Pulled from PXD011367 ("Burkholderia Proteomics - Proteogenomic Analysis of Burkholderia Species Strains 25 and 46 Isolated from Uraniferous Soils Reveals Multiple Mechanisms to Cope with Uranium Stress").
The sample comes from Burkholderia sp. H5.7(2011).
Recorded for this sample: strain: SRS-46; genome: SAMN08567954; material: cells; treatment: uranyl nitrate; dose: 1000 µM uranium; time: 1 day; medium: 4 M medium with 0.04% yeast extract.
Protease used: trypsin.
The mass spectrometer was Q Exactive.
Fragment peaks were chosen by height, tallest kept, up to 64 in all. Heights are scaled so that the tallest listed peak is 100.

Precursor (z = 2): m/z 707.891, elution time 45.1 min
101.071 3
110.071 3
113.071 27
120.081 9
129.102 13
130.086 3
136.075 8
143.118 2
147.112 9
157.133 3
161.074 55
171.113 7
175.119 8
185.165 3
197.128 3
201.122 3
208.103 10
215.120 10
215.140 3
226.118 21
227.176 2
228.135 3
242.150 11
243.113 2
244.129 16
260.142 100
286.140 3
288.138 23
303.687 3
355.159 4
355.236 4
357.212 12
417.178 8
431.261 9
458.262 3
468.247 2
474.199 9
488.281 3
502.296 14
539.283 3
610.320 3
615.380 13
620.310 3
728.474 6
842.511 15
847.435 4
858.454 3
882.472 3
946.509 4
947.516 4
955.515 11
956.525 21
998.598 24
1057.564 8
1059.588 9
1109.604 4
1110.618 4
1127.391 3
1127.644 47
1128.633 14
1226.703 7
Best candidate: (+57.02)-MVEGVNILANAVK (low, 50%) or M(+57.02)VEGVNILANAVK (very low, 35%)
Marked peaks under the best match:
- y1-H2O, 129.102
- y1-NH3, 130.086
- int(AV-CO), 143.118
- y1, 147.112
- a1, 161.074
- int(AV), 171.113
- int(IL), 227.176
- int(NI), 228.135
- a2, 260.142
- int(VEG), 286.140
- b2, 288.138
- b3, 417.178
- y4, 431.261
- b4, 474.199
- y5, 502.296
- y6, 615.380
- y7, 728.474
- y8, 842.511
- y10, 998.598
- y11-NH3, 1110.618
- y11, 1127.644
- y12, 1226.703